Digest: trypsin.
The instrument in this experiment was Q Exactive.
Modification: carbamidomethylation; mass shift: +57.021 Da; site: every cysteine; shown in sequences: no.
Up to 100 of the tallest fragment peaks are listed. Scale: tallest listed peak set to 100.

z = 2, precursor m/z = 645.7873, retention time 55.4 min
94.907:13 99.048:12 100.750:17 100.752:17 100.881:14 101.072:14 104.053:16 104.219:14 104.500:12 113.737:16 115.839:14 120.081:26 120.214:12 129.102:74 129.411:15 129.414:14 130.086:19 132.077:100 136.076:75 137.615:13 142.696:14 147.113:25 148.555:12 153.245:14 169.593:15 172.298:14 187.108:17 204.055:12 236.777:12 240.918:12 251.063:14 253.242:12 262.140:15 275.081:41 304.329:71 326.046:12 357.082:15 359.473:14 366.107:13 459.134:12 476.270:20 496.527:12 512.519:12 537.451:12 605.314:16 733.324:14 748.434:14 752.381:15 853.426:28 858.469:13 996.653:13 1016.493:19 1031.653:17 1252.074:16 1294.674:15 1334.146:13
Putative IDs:
* NCYTFETIDK - 99%
Elemental formula: C56H83N13O20S; Explained intensity: 33%; Backbone bonds with an ion: 7 of 9; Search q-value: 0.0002; Residues the ladder does not order: N1-C2, T7-I8
Assigned peaks: 136.076 = Y immonium, 129.102 = y1-H2O, 275.081 = b2, 853.426 = y7, 120.081 = F immonium, 147.113 = y1, 476.270 = y4, 130.086 = y1-NH3, 1016.493 = y8, 605.314 = y5, 752.381 = y6, 262.140 = y2